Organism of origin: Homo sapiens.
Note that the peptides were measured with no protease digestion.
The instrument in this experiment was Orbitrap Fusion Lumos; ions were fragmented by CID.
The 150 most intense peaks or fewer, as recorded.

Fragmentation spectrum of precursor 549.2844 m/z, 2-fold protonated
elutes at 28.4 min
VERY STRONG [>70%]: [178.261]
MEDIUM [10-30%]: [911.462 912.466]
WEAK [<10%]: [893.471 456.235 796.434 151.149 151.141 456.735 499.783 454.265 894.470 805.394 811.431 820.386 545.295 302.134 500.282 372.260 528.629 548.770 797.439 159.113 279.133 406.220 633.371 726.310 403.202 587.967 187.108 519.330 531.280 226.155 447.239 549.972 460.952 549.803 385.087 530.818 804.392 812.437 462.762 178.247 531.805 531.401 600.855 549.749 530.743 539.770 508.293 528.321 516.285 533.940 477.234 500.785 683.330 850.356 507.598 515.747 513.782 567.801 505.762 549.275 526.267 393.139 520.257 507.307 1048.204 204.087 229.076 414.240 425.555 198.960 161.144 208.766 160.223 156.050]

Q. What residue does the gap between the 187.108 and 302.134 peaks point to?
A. Gap of 115.026 observed, consistent with residue mass 115.027 for aspartate (D).

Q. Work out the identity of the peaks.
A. y(3) +PKK 372.260 | y(4) +F 519.330 | y(5) +N 633.371 | y(6) +Y 796.434 | y(7) +D 911.462 | y(7)^2 456.235 | b(2) +SV 187.108 | b(3) +D 302.134 | b(6) +YNF 726.310 | a(2) 159.113 | DYN internal 393.139 | y(7)^2 13C 456.735 | y(6) 13C 797.439 | y(7) 13C 912.466

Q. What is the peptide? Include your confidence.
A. SVDYNFPKK
P(correct): 99%
Other possibilities: none close